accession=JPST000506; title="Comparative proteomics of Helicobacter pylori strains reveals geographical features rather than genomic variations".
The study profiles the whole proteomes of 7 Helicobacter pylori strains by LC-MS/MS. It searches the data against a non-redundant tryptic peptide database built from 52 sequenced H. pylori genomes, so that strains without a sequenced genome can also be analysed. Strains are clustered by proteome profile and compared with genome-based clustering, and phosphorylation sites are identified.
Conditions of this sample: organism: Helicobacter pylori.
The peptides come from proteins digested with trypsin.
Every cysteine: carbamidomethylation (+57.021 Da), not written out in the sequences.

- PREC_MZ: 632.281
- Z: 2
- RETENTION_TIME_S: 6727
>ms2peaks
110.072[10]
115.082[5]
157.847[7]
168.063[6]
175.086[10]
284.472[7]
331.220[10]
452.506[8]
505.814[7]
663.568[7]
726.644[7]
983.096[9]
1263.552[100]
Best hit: GTWM(ox)NPDDRR
Posterior probability: 60%
Other candidates: something unlisted (40%)
Neutral mass: 1262.547 Da
Annotation:
mz,ion
331.220,y2
1263.552,parent